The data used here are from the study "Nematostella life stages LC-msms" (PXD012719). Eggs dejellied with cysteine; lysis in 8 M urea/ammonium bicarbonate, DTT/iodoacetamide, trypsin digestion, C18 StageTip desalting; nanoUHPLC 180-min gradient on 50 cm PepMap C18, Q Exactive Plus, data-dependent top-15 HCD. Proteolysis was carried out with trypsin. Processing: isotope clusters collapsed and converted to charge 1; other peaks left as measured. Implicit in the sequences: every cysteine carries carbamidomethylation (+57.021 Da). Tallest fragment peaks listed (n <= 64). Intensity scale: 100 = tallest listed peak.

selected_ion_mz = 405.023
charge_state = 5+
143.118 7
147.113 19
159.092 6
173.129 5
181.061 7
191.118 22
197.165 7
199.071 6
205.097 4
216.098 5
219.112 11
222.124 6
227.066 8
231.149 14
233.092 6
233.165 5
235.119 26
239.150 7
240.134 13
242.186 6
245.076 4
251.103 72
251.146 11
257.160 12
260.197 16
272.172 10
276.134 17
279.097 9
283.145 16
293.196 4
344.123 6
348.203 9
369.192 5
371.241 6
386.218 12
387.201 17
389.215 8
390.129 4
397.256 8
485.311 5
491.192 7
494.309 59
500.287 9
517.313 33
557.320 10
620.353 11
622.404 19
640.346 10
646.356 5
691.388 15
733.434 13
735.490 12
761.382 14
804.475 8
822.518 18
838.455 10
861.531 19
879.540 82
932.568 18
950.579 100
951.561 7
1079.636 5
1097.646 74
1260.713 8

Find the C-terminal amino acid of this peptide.
Lysine, K.

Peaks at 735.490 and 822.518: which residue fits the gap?
The difference is 87.028, which corresponds to serine (S), residue mass 87.032.

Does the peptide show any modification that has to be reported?
No modifications to list.

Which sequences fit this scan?
KQFLEDYFAGSLKPHIK
How sure: 99%

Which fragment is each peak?
147.113  y1
191.118  int. FA-CO
216.098  int. AGS
219.112  int. FA
227.066  int. ED-H2O
235.119  int. PH
239.150  b2-H2O
240.134  b2-NH3
242.186  y2-H2O
245.076  int. ED
251.103  int. DY-CO
257.160  b2
260.197  y2
276.134  int. QF
279.097  int. DY
348.203  int. PHI
386.218  b3-H2O
387.201  b3-NH3
397.256  y3
494.309  y4
500.287  b4-NH3
517.313  b4
622.404  y5
646.356  b5
735.490  y6
761.382  b6
822.518  y7
861.531  y8-H2O
879.540  y8
932.568  y9-H2O
950.579  y9
1079.636  y10-H2O
1097.646  y10
1260.713  y11

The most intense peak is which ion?
The m/z 950.579 peak is y9, meaning the last 9 residues (AGSLKPHIK), charge 1+.

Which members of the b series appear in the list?
b2, b4, b5 and b6.

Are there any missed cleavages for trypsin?
The number of missed sites is 1: after K1.